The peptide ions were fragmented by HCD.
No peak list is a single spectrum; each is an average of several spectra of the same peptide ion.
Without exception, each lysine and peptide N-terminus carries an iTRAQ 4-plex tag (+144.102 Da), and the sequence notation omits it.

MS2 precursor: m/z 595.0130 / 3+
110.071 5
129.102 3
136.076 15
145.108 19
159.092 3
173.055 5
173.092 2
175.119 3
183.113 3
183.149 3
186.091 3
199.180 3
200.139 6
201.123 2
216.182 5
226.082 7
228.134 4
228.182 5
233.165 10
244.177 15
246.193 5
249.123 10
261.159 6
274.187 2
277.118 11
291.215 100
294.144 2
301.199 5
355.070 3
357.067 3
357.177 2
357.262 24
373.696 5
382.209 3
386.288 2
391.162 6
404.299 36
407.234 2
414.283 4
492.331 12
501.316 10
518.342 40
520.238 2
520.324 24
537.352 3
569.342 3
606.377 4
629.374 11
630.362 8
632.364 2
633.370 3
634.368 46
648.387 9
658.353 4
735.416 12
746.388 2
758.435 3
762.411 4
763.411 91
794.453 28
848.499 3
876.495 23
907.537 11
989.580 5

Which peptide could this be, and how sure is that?
  VLYNEILFENIK 0.99

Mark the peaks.
136.076 -> immonium Y | 145.108 -> whole tag | 200.139 -> int(NI-CO) | 216.182 -> a1 | 228.134 -> int(NI) | 233.165 -> int(LF-CO) | 244.177 -> b1 | 249.123 -> int(FE-CO) | 261.159 -> int(LF) | 274.187 -> y1-NH3 | 277.118 -> int(FE) | 291.215 -> y1 | 357.177 -> int(NEI) | 357.262 -> b2 | 386.288 -> y2-H2O | 391.162 -> int(FEN) | 404.299 -> y2 | 492.331 -> a3 | 501.316 -> y3-NH3 | 518.342 -> y3 | 520.238 -> int(LYNE) | 520.324 -> b3 | 606.377 -> a4 | 629.374 -> y4-H2O | 630.362 -> y4-NH3 | 634.368 -> b4 | 735.416 -> a5 | 746.388 -> b5-NH3 | 763.411 -> b5 | 794.453 -> y5 | 848.499 -> a6 | 876.495 -> b6 | 907.537 -> y6 | 989.580 -> b7